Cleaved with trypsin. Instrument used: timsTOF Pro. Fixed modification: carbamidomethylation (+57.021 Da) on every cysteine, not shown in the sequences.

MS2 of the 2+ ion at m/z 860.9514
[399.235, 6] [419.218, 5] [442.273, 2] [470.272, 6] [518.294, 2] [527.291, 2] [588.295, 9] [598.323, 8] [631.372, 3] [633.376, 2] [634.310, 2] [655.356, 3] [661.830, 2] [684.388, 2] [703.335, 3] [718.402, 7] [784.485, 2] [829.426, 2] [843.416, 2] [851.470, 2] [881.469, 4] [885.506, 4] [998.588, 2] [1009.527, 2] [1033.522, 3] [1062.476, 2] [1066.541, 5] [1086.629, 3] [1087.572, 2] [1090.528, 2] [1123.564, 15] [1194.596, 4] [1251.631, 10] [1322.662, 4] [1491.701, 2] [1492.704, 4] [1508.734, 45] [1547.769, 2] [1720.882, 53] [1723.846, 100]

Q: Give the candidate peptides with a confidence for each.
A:
#1 LVWAGAGGQYSIVASNK | secure, 99%

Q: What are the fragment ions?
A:
419.22,y4
518.29,y5 +V
631.37,y6 +I
718.40,y7 +S
881.47,y8 +Y
1009.53,y9 +Q
1066.54,y10 +G
1123.56,y11 +G
1194.60,y12 +A
1251.63,y13 +G
1322.66,y14 +A
661.83,y14 2+
1508.73,y15 +W
399.24,b3 +LVW
470.27,b4 +A
527.29,b5 +G
598.32,b6 +A
655.36,b7 +G
1090.53,b11
1491.70,y15-NH3
1720.88,precursor

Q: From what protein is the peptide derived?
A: RCC1-like domain-containing protein (PDIGIT_LOCUS13527, A0A9W4UQA8), residues 598 to 614.